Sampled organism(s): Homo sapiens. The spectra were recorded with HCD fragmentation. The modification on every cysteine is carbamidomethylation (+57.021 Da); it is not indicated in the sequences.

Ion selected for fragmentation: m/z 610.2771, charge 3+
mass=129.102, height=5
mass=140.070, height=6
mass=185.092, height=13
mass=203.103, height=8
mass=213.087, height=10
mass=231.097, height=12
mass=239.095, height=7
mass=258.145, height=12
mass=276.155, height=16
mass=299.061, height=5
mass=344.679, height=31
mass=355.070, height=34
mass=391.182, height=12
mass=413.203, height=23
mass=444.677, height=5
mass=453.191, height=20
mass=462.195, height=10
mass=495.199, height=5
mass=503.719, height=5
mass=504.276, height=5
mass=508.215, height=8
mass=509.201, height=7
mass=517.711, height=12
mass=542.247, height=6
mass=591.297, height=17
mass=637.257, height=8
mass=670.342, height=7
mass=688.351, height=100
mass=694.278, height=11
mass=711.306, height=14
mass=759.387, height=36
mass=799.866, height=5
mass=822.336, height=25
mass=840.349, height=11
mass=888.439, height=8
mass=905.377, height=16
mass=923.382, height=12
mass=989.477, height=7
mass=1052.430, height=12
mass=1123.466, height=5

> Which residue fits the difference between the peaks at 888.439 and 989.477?
Taking the difference yields 101.038, in agreement with threonine (T), residue mass 101.048.

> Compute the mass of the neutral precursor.
1827.809 Da, which is the difference m/z − 1.00728 multiplied by 3.

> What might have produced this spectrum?
- ETSAHEGQTEAPSIDEK - 99%

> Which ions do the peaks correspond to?
- 276.16: y(2)
- 391.18: y(3)
- 591.30: y(5)
- 688.35: y(6)
- 344.68: y(6)++
- 759.39: y(7)
- 888.44: y(8)
- 989.48: y(9)
- 799.87: y(15)++
- 231.10: b(2)
- 840.35: b(8)
- 129.10: y(1)-H2O
- 258.15: y(2)-H2O
- 670.34: y(6)-H2O
- 213.09: b(2)-H2O
- 508.22: b(5)-H2O
- 637.26: b(6)-H2O
- 694.28: b(7)-H2O
- 822.34: b(8)-H2O
- 923.38: b(9)-H2O
- 462.20: b(9)-H2O++
- 1052.43: b(10)-H2O
- 1123.47: b(11)-H2O
- 711.31: b(14)-NH3++
- 203.10: a(2)
- 185.09: int. PS
- 413.20: int. PSID
- 542.25: int. PSIDE

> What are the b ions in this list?
b2 and b8.

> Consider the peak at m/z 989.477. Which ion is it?
Identity of m/z 989.477: y(9) - the last 9 residues (TEAPSIDEK), charge 1+.

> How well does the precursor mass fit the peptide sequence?
Theoretical m/z 610.2780; mass error -1.5 ppm.